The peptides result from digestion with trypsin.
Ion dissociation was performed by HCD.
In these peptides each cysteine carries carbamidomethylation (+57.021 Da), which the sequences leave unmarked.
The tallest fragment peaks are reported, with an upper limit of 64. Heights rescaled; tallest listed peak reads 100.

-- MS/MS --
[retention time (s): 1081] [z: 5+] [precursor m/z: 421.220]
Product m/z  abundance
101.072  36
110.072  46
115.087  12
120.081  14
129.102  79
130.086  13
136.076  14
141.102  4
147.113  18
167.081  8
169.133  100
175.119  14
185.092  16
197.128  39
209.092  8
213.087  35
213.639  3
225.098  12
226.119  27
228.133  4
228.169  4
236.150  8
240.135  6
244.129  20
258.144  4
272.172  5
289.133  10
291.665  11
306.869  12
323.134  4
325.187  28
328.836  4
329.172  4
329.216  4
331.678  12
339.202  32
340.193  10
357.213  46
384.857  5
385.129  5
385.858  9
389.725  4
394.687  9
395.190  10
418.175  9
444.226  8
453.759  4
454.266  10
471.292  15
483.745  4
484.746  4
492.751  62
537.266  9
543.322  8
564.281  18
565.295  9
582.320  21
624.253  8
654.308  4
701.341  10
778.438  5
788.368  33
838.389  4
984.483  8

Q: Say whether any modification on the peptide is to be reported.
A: Nope.

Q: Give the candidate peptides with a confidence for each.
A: DKLPQPVQPDPVSHCKEK [near certain]

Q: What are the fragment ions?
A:
101.072 → immonium Q
110.072 → immonium H
129.102 → y1-H2O
130.086 → y1-NH3
147.113 → y1
169.133 → internal PV-CO
185.092 → internal PD-CO
197.128 → internal PV
213.087 → internal PD
225.098 → internal SH
226.119 → b2-H2O
228.133 → internal VQ
244.129 → b2
258.144 → y2-H2O
289.133 → internal CK
291.665 → b5^2
325.187 → internal QPV
328.836 → y8^3
329.172 → y8^3+i
329.216 → a3
331.678 → b6-NH3^2
339.202 → b3-H2O
340.193 → b6^2
357.213 → b3
385.129 → internal SHC
389.725 → b7^2
394.687 → y6^2
418.175 → internal CKE
444.226 → y7^2
453.759 → b8^2
454.266 → b4
483.745 → y8-H2O^2
492.751 → y8^2
537.266 → internal PVQPD
564.281 → y4
565.295 → b5-NH3
582.320 → b5
654.308 → y11-NH3^2
701.341 → y5
778.438 → b7
788.368 → y6
984.483 → y8

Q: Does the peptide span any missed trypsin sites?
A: n = 2; after K2 and K16.

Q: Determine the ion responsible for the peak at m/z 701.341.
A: The peak at m/z 701.341 belongs to y5, i.e. the last 5 residues (HCKEK), charge 1+.